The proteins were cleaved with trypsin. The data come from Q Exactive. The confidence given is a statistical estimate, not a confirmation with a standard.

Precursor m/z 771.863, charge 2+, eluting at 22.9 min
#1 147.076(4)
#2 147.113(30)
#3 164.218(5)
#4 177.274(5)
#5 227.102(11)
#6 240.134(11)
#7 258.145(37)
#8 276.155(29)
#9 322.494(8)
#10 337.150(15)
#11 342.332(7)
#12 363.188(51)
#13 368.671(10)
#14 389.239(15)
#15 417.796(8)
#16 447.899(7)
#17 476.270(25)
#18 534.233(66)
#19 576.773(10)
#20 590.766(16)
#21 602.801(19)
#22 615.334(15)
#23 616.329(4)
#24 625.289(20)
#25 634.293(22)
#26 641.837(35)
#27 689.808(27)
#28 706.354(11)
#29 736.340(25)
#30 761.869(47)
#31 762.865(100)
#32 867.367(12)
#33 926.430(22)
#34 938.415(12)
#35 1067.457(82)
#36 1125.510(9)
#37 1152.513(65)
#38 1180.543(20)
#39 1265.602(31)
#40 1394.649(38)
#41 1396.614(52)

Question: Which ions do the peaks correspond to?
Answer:
p-H2O^2+ 762.865
b9 1067.457
b9^2+ 534.233
b12 1396.614
y3 363.188
y2-H2O 258.145
y1 147.113
y2 276.155
b12-H2O^2+ 689.808
y4 476.270
b6 736.340
b11^2+ 634.293
b11-H2O^2+ 625.289
b10 1180.543
b8 938.415
int(PE) 227.102
b6^2+ 368.671

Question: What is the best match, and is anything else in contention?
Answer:
1. HTRPEDMAEISEK (0.99)
Apparently also in the isolation window: EEPVRGEEPEIEK (2+), giving y3 389.239, y5 615.334, b10 1152.513, b11 1265.602, b12 1394.649